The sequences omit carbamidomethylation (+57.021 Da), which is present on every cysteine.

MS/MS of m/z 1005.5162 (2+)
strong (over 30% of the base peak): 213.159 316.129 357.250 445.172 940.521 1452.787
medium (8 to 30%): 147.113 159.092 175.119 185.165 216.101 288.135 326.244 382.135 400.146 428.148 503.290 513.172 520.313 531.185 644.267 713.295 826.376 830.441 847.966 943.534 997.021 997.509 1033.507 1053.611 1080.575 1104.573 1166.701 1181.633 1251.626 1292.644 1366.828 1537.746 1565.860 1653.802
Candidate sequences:
#1 WEEIGTLTHLYFYPLK [very likely]
Theoretical neutral mass: 2009.0299 Da
Mass error: -6.0 ppm
Explained intensity: 46%
Bond coverage: 9 of 15
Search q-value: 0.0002
Protein match: MOSC domain-containing protein (PSYICH_LOCUS7848, A0A9P0CLJ0)
Protein positions: 39-54
Taxon: Psylliodes chrysocephalus
Peak labels: y3 at 357.250, b3 at 445.172, y12 at 1452.787, b2 at 316.129, Imm-W at 159.092, y9 at 1181.633, y1 at 147.113, b13 at 1653.802, y6 at 830.441, y4 at 520.313, a2 at 288.135, y14++ at 847.966, y13 at 1565.860, y4-NH3 at 503.290, y7 at 943.534

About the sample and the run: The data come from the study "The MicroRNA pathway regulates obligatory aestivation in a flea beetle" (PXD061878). Organism(s): Psylliodes chrysocephalus. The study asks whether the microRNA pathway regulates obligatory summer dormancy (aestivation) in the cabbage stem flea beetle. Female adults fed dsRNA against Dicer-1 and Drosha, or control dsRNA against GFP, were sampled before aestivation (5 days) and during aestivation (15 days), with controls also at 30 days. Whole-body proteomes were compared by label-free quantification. Experimental condition: material: whole body, adult females (pool of 4). Digestion: trypsin. The measurements used Q Exactive as the mass spectrometer and HCD for fragmentation.